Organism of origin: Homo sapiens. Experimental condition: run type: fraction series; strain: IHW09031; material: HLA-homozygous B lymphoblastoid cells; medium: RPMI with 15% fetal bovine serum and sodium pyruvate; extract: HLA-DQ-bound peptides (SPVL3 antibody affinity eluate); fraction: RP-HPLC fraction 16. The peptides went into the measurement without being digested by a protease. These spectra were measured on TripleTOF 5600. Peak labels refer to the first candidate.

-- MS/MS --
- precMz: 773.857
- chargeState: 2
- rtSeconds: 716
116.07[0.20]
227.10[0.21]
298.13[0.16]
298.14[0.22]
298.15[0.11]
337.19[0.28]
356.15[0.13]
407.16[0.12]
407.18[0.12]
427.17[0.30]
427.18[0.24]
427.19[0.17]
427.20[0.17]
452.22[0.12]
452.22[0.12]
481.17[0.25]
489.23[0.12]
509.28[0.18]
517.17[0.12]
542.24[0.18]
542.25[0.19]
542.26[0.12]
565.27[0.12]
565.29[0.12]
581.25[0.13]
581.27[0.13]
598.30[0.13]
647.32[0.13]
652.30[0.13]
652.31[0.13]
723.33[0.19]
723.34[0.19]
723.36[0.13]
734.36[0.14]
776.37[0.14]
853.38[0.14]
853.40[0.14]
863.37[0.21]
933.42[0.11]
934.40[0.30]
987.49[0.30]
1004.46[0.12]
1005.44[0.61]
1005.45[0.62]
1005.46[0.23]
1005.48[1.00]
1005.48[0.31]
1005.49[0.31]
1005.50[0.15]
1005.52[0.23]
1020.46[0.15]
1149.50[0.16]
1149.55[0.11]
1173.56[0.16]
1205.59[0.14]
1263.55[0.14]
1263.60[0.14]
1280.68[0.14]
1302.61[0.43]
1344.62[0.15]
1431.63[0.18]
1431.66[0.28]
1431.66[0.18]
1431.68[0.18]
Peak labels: 116.07 (y1), 542.24 (y5), 734.36 (b8), 863.37 (b9), 934.40 (b10), 1005.46 (b11), 1173.56 (b13), 1302.61 (b14), 1431.63 (b15), 227.10 (y2-H2O), 356.15 (y3-H2O), 427.18 (y4-H2O), 1149.50 (y11-H2O), 987.49 (b11-H2O), 298.14 (int(PAE)), 452.22 (int(PPEQ)), 581.25 (int(PPEQE))
Candidate: GPGAPPEQEAAPAEEP
Posterior probability: 90%
Lower-ranked matches: n/a
Formula: C66H99N17O26
Theoretical neutral mass: 1545.6947 Da
Bonds covered: 7 of 15
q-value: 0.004
Protein: Myristoylated alanine-rich C-kinase substrate (MARCKS, P29966)
Measured neutral mass: 1545.699 Da